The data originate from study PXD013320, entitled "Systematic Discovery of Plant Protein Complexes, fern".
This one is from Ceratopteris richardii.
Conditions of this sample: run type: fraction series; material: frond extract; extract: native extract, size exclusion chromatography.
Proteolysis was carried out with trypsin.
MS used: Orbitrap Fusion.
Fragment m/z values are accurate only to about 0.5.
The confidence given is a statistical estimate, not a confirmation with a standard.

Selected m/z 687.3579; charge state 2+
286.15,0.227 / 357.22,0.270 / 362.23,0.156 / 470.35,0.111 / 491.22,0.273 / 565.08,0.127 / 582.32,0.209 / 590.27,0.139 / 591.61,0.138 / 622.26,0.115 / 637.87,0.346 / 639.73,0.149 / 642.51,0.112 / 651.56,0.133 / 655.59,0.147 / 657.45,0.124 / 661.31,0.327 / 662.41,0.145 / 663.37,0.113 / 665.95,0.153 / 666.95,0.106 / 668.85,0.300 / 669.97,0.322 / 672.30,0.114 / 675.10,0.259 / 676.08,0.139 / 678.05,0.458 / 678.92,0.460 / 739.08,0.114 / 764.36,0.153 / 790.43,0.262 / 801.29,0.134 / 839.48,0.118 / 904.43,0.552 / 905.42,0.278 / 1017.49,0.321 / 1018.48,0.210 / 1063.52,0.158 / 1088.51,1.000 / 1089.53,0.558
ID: VWALNEAVEGSAK 99%
Formula: C61H96N16O20
Calculated mass: 1372.6987 Da
Error: +1.9 ppm
Intensity explained: 59%
Bond coverage: 9 of 12
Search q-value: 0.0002
Protein match: PITH domain-containing protein (KP509_11G020900, A0A8T2TTH7)
Organism: Ceratopteris richardii
Neutral mass: 1372.701 Da
Order taken from the database: G10-K13
Ion assignments: y4 (362.23); y5 (491.22); y6 (590.27); y7 (661.31); y8 (790.43); y9 (904.43); y10 (1017.49); y11 (1088.51); y12^2 (637.87); b2 (286.15); b3 (357.22); b4 (470.35); precursor-18^2 (678.05); y7 iso1 (662.41); y9 iso1 (905.42); y10 iso1 (1018.48); y11 iso1 (1089.53)